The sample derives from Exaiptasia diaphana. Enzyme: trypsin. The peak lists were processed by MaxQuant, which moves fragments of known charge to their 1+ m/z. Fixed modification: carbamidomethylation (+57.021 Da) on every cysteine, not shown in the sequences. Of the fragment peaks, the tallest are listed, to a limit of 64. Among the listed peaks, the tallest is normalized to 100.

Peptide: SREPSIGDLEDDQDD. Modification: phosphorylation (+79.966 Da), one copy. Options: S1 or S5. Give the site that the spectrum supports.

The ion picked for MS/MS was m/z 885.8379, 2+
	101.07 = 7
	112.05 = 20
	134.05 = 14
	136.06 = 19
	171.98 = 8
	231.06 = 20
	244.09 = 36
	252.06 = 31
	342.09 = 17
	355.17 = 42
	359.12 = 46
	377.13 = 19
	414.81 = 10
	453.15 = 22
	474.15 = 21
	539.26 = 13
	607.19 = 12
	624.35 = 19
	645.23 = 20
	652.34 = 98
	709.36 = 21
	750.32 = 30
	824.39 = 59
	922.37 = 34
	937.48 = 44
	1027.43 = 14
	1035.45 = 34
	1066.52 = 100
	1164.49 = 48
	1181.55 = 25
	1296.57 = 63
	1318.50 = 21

The answer is S1, corresponding to S(ph)REPSIGDLEDDQDD. It is S1, and not S5, that fits b3 at 453.15 and y12 at 1318.50.

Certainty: confident
Assignments:
- imm Q, 101.07
- y1, 134.05
- y2-H2O, 231.06
- internal-DQ, 244.09
- b3-H3PO4, 355.17
- y3-H2O, 359.12
- y3, 377.13
- b3, 453.15
- y4-H2O, 474.15
- b5-H3PO4, 539.26
- y5, 607.19
- b6-H3PO4, 652.34
- b7-H3PO4, 709.36
- b6, 750.32
- b8-H3PO4, 824.39
- b8, 922.37
- b9-H3PO4, 937.48
- b9, 1035.45
- b10-H3PO4, 1066.52
- b10, 1164.49
- b11-H3PO4, 1181.55
- b12-H3PO4, 1296.57
- y12, 1318.50